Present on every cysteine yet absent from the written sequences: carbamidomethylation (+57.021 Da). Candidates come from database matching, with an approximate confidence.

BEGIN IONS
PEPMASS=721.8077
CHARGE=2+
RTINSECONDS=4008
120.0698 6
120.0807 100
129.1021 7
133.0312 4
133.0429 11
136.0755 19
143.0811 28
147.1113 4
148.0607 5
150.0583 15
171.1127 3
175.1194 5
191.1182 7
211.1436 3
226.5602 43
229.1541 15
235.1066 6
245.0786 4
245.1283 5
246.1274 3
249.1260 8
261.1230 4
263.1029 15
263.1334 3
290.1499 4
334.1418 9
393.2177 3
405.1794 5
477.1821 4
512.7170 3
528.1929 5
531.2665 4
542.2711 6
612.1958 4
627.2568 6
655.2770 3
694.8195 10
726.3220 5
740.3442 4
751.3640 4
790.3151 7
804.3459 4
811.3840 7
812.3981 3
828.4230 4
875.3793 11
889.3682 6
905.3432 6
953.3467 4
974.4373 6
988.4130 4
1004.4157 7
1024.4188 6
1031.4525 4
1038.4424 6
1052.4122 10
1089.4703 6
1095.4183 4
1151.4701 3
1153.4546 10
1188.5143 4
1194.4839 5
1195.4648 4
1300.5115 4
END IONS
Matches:
1. AAFDYAM[Oxidation]DHGVVM	confident
Molecular formula: C63H91N15O20S2 | Theoretical neutral mass: 1441.6006 Da | Precursor error: +0.2 ppm | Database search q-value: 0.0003 | Source protein: Peptidase S8 (CBS1_04240, A0ABX5QRB4) | Position in protein: 302-314 | Taxon: Fervidobacterium changbaicum | Specificity: one end was not made by the enzyme | Residues whose order the peaks leave open: M7-D8, H9-G10
Peak annotations:
120.08,imm. F
143.08,b_2+
136.08,imm. Y
263.10,FD internal
150.06,y_1+
875.38,y_8+
1153.45,y_10+
334.14,AFD internal
249.13,y_2+
1089.47,y_10-CH4SO+
974.44,y_9-CH4SO+
542.27,y_5+
235.11,YA internal
1038.44,y_9+
405.18,b_4+
1194.48,b_11+
804.35,y_7+
290.15,b_3+
1095.42,b_10+
1300.51,y_11+

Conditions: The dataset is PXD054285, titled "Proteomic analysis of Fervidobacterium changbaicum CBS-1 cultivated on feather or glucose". The sample was obtained from Fervidobacterium changbaicum. Recorded for this sample: strain: CBS-1; genome: CP026721. The proteins had been digested by trypsin. Acquired on Orbitrap Exploris 480.